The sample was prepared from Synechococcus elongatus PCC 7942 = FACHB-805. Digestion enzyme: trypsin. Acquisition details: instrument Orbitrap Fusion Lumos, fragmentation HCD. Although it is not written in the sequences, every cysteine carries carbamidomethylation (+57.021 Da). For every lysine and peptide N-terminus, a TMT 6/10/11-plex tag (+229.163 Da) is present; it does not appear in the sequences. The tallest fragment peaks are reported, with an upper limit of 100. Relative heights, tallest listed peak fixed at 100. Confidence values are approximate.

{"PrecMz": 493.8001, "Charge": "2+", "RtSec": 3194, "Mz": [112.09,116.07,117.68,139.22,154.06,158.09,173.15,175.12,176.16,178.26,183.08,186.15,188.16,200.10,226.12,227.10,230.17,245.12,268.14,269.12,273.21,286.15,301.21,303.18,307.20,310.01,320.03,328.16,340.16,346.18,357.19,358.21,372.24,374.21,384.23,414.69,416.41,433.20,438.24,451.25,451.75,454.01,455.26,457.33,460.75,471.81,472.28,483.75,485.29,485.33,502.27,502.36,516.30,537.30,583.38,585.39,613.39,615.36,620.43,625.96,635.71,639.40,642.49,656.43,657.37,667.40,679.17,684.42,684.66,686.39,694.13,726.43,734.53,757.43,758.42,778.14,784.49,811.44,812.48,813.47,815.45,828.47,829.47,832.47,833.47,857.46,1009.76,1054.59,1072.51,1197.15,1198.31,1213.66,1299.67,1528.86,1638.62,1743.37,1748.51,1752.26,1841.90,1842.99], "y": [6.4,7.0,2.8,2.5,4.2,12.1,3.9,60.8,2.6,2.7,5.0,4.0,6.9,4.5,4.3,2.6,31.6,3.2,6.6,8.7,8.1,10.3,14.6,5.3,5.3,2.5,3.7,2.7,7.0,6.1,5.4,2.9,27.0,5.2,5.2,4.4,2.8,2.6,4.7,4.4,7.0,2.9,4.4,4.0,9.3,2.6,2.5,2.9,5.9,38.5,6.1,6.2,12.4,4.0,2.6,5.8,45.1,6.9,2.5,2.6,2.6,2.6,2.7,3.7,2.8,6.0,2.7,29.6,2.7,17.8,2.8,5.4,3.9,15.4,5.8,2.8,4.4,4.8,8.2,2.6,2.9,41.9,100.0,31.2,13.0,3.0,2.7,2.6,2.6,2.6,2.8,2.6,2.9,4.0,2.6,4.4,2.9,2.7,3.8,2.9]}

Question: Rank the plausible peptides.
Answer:
1. AALQAQR (prob. 99%)

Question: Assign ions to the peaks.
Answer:
175.12: y1
303.18: y2
374.21: y3
502.27: y4
615.36: y5
686.39: y6
301.21: b1
372.24: b2
485.33: b3
613.39: b4
684.42: b5
812.48: b6
158.09: y1-NH3
286.15: y2-NH3
357.19: y3-NH3
667.40: b5-NH3
273.21: a1
457.33: a3
585.39: a4
656.43: a5
784.49: a6
485.29: precursor-NH3++
328.16: QAQ internal
384.23: ALQA internal
112.09: imm R-NH3
230.17: cleaved tag
Looks chimeric with: TGQPLSR, 2+, precursor 494.29. Ions: y4 472.28, b3 516.30, y6 657.37, b5 726.43, b6 813.47